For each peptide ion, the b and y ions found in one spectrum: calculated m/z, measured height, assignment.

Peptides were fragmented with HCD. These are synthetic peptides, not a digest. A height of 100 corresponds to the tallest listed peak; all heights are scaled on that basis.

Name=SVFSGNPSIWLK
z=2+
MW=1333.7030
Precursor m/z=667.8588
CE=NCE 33
No.	mz	Rel. Int.	assignment
1	147.1128	18	y(1)+
2	187.1077	60	b(2)+
3	260.1969	16	y(2)+
4	334.1761	11	b(3)+
5	372.2262	8	y(6)++
6	421.2082	3	b(4)+
7	429.2476	2	y(7)++
8	446.2762	57	y(3)+
9	559.3602	12	y(4)+
10	574.8086	2	y(10)++
11	592.2725	2	b(6)+
12	646.3923	7	y(5)+
13	743.4450	100	y(6)+
14	857.4880	14	y(7)+
15	914.5094	49	y(8)+
16	1001.5414	69	y(9)+
17	1148.6099	57	y(10)+
END

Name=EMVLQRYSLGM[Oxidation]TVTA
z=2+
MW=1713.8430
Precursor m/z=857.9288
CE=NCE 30
No.	mz	Rel. Int.	assignment
1	191.1026	83	y(2)+
2	261.0904	100	b(2)+
3	360.1588	60	b(3)+
4	473.2428	14	b(4)+
5	589.3054	17	b(10)++
6	662.8231	14	b(11)++
7	713.3469	14	b(12)++
8	757.4025	40	b(6)+
9	795.3917	9	y(8)+
10	813.4049	9	b(14)++
11	920.4658	31	b(7)+
12	1007.4979	46	b(8)+
13	1120.5819	89	b(9)+
14	1177.6034	31	b(10)+
15	1242.6147	20	y(11)+
16	1324.6388	29	b(11)+
17	1355.6987	11	y(12)+
18	1425.6865	17	b(12)+
END

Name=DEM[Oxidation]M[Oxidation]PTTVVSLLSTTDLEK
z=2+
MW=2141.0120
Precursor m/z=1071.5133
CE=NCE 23
No.	mz	Rel. Int.	assignment
1	147.1128	8	y(1)+
2	276.1554	13	y(2)+
3	389.2395	8	y(3)+
4	392.1122	41	b(3)+
5	504.2664	9	y(4)+
6	539.1476	100	b(4)+
7	605.3141	16	y(5)+
8	706.3618	19	y(6)+
9	737.2480	12	b(6)+
10	793.3938	87	y(7)+
11	838.2957	13	b(7)+
12	875.9608	20	y(16)++
13	906.4778	48	y(8)+
14	937.3641	42	b(8)+
15	949.4785	51	y(17)++
16	1036.4326	46	b(9)+
17	1106.5940	76	y(10)+
18	1123.4646	8	b(10)+
19	1205.6624	80	y(11)+
20	1236.5487	13	b(11)+
21	1304.7307	31	y(12)+
22	1349.6327	28	b(12)+
23	1405.7784	15	y(13)+
24	1436.6648	3	b(13)+
25	1506.8262	3	y(14)+
26	1603.8789	47	y(15)+
END

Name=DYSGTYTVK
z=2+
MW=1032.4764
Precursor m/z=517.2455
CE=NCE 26
No.	mz	Rel. Int.	assignment
1	147.1128	3	y(1)+
2	246.1812	3	y(2)+
3	279.0975	21	b(2)+
4	347.2289	4	y(3)+
5	366.1296	4	b(3)+
6	459.7320	1	y(8)++
7	510.2922	3	y(4)+
8	611.3399	4	y(5)+
9	668.3614	24	y(6)+
10	755.3934	100	y(7)+
END

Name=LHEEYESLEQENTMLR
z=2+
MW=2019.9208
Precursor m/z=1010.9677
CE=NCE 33
No.	mz	Rel. Int.	assignment
1	175.1190	13	y(1)+
2	251.1503	100	b(2)+
3	288.2030	4	y(2)+
4	380.1928	47	b(3)+
5	419.2435	4	y(3)+
6	509.2354	20	b(4)+
7	520.2912	3	y(4)+
8	634.3341	12	y(5)+
9	672.2988	10	b(5)+
10	763.3767	8	y(6)+
11	801.3414	12	b(6)+
12	888.3734	6	b(7)+
13	891.4353	18	y(7)+
14	954.4257	17	y(15)++
15	1001.4575	4	b(8)+
16	1020.4778	23	y(8)+
17	1130.5000	5	b(9)+
18	1133.5619	14	y(9)+
19	1220.5940	34	y(10)+
20	1349.6366	24	y(11)+
21	1512.6998	23	y(12)+
22	1641.7424	23	y(13)+
23	1770.7850	34	y(14)+
END

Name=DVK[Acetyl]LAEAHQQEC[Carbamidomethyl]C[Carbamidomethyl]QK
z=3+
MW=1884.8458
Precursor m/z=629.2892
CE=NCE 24
No.	mz	Rel. Int.	assignment
1	215.1026	12	b(2)+
2	385.2082	32	b(3)+
3	498.2922	5	b(4)+
4	559.2293	4	y(8)++
5	569.3293	2	b(5)+
6	594.7479	11	y(9)++
7	595.2327	6	y(4)+
8	659.2692	11	y(10)++
9	694.7877	68	y(11)++
10	724.2753	2	y(5)+
11	751.3298	100	y(12)++
12	836.3825	87	y(13)++
13	852.3339	2	y(6)+
14	980.3925	3	y(7)+
15	1117.4513	1	y(8)+
END

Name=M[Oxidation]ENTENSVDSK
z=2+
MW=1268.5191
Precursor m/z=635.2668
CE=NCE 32
No.	mz	Rel. Int.	assignment
1	147.1128	25	y(1)+
2	234.1448	100	y(2)+
3	277.0853	69	b(2)+
4	349.1718	76	y(3)+
5	391.1282	25	b(3)+
6	448.2402	17	y(4)+
7	492.1759	10	b(4)+
8	535.2722	36	y(5)+
9	621.2184	6	b(5)+
10	649.3151	55	y(6)+
11	778.3577	39	y(7)+
12	879.4054	56	y(8)+
13	993.4484	79	y(9)+
14	1122.4910	21	y(10)+
END

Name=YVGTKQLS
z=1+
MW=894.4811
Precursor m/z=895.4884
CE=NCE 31
No.	mz	Rel. Int.	assignment
1	263.1390	36	b(2)+
2	320.1605	11	b(3)+
3	421.2082	36	b(4)+
4	475.2875	38	y(4)+
5	549.3031	21	b(5)+
6	633.3566	44	y(6)+
7	677.3617	100	b(6)+
8	790.4457	81	b(7)+
END

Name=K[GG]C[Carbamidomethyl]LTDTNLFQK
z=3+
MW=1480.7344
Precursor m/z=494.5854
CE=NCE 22
No.	mz	Rel. Int.	assignment
1	147.1128	39	y(1)+
2	275.1714	15	y(2)+
3	309.1574	32	b(4)++
4	366.6709	20	b(5)++
5	375.7109	26	y(6)++
6	403.1758	26	b(2)+
7	417.1947	22	b(6)++
8	422.2398	100	y(3)+
9	474.2162	26	b(7)++
10	516.2599	34	b(3)+
11	530.7582	16	b(8)++
12	535.3239	53	y(4)+
13	540.2902	12	y(9)++
14	649.3668	61	y(5)+
15	732.3345	39	b(5)+
16	750.4145	28	y(6)+
17	833.3822	15	b(6)+
18	865.4414	26	y(7)+
19	947.4251	54	b(7)+
END

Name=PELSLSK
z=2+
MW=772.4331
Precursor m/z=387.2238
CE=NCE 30
No.	mz	Rel. Int.	assignment
1	147.1128	87	y(1)+
2	227.1026	84	b(2)+
3	234.1448	76	y(2)+
4	340.1867	11	b(3)+
5	347.2289	21	y(3)+
6	427.2187	19	b(4)+
7	434.2609	36	y(4)+
8	547.3450	95	y(5)+
9	676.3876	100	y(6)+
END

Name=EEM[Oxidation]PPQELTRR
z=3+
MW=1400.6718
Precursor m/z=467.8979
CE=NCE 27
No.	mz	Rel. Int.	assignment
1	175.1190	2	y(1)+
2	259.0925	2	b(2)+
3	401.7301	1	y(6)++
4	450.2565	18	y(7)++
5	498.7829	100	y(8)++
6	572.3006	11	y(9)++
7	636.8219	1	y(10)++
END

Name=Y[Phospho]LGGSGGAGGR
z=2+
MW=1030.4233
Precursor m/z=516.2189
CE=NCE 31
No.	mz	Rel. Int.	assignment
1	289.1619	4	y(3)+
2	357.1210	10	b(2)+
3	360.1990	2	y(4)+
4	394.7041	3	y(10)++
5	414.1425	3	b(3)+
6	417.2205	4	y(5)+
7	474.2419	12	y(6)+
8	561.2739	11	y(7)+
9	618.2954	16	y(8)+
10	675.3169	100	y(9)+
11	788.4009	3	y(10)+
END

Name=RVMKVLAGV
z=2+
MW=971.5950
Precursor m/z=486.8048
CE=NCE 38
No.	mz	Rel. Int.	assignment
1	118.0863	36	y(1)+
2	175.1077	70	y(2)+
3	246.1448	19	y(3)+
4	256.1768	8	b(2)+
5	258.1598	2	b(4)++
6	293.6998	43	y(6)++
7	307.6940	24	b(5)++
8	359.2289	14	y(4)+
9	364.2360	18	b(6)++
10	387.2173	37	b(3)+
11	399.7545	5	b(7)++
12	428.2653	3	b(8)++
13	515.3123	100	b(4)+
14	586.3923	83	y(6)+
15	614.3807	71	b(5)+
16	727.4647	36	b(6)+
17	798.5018	12	b(7)+
18	855.5233	9	b(8)+
END